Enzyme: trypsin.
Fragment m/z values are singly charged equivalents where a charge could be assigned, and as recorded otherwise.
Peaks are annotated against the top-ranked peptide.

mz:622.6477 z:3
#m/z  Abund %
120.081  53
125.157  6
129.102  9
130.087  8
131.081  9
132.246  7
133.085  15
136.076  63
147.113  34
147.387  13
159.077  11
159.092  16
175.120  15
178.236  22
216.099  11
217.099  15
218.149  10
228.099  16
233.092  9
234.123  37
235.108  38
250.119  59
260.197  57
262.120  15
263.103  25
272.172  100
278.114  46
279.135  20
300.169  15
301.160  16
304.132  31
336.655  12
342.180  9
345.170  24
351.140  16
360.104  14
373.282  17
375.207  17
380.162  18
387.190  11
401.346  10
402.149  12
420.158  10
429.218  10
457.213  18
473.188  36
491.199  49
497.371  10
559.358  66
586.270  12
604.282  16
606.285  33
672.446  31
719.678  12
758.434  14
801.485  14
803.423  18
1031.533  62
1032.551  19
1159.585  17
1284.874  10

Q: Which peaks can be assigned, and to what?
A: y1 +K 147.113, y2 +L 260.197, y3 +I 373.282, y4 +W 559.358, y5 +I 672.446, y6 +E 801.485, y8 +DD 1031.533, y9 +Q 1159.585, b2 +NY 278.114, b5 +TNL 606.285, y1-H2O 129.102, y1-NH3 130.087, a2 250.119, internal DDE 360.104, internal DDEI 473.188, Y immonium 136.076, W immonium 159.092

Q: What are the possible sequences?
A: NYTNLTQDDEIWILK
Conf.: secure, 99%

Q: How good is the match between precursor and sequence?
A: The computed m/z is 622.6475; the error is therefore +0.3 ppm.

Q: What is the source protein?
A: Uncharacterized protein LOC113495375 (LOC113495375, A0A7E5VNW9, Trichoplusia ni), residues 349 to 363.